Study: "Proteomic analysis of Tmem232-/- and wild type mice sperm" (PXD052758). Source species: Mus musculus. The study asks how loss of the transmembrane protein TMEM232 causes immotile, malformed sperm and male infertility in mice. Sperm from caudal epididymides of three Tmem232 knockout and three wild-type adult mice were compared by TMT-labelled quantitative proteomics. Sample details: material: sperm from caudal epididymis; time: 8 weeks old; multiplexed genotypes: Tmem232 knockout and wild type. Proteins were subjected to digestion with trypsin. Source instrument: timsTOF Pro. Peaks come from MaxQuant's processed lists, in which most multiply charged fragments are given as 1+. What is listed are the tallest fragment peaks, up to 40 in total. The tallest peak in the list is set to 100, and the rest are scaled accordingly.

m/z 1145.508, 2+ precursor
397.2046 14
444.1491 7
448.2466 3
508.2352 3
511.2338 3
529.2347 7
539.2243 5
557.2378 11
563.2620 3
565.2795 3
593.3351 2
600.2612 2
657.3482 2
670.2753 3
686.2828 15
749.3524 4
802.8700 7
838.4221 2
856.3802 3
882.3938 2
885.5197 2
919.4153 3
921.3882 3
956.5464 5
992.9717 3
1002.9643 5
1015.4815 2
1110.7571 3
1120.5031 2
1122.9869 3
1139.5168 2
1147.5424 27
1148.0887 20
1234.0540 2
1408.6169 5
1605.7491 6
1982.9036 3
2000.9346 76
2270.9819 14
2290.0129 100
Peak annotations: 448.2466 -> y4, 563.2620 -> y5, 749.3524 -> y6, 921.3882 -> y8, 1408.6169 -> y12, 802.8700 -> y14(2+), 2000.9346 -> y18, 444.1491 -> b4, 557.2378 -> b5, 686.2828 -> b6, 882.3938 -> b8, 1982.9036 -> y18-H2O, 539.2243 -> b5-H2O, 2290.0129 -> p, 593.3351 -> int(PGIEPV)
Peptide matches: {"EC[+57.0215]PGIEPVC[+57.0215]VDLGDWDATEK": "high"}
Modified residues: carbamidomethylation on C2 and carbamidomethylation on C9; Monoisotopic mass: 2288.9929 Da; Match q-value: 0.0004